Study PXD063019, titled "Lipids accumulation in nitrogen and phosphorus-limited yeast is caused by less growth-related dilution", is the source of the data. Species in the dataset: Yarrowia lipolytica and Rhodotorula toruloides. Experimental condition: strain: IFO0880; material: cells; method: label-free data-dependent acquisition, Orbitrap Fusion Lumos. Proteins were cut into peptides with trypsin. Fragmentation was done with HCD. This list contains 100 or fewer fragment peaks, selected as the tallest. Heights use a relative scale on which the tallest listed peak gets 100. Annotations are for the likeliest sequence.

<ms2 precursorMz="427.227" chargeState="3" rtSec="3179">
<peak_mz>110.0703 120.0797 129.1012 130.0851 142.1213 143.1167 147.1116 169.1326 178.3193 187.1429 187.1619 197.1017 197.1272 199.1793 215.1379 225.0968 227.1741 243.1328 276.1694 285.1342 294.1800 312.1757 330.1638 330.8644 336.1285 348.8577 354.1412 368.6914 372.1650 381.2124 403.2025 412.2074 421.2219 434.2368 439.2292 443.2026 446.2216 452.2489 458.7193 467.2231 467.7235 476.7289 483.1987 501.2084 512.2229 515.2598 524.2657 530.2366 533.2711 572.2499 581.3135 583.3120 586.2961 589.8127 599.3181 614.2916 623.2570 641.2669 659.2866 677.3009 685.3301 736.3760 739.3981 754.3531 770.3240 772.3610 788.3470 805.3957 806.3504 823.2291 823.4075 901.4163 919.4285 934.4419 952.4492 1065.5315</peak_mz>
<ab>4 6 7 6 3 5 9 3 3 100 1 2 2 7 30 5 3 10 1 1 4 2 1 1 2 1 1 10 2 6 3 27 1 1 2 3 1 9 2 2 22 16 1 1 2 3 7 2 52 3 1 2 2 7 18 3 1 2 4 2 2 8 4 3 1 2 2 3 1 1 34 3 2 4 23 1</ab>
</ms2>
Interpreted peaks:
y1	147.1116
y2	294.1800
y3	381.2124
y4	452.2489
y5	599.3181
y6	736.3760
y6++	368.6914
y7	823.4075
y7++	412.2074
y8	952.4492
y8++	476.7289
y9	1065.5315
y9++	533.2711
y10++	589.8127
b2	215.1379
y1-H2O	129.1012
y1-NH3	130.0851
y2-H2O	276.1694
y4-H2O	434.2368
y7-H2O	805.3957
y7-H2O++	403.2025
y8-H2O	934.4419
y8-H2O++	467.7235
y9-H2O++	524.2657
b2-H2O	197.1272
a2	187.1429
precursor-H2O+++	421.2219
SH-CO internal	197.1017
LI-CO internal	199.1793
SH internal	225.0968
LI internal	227.1741
IE internal	243.1328
HF internal	285.1342
IES internal	330.1638
ESH-H2O internal	336.1285
ESH internal	354.1412
SHF internal	372.1650
SHFA internal	443.2026
IESH internal	467.2231
ESHF internal	501.2084
imm(H)	110.0703
imm(F)	120.0797
Candidate: TLIESHFASFK
Match confidence: confident, 99%
Calculated monoisotopic mass: 1278.6608 Da
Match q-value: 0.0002
Measured neutral mass: 1278.659 Da
Residues the ladder does not order: none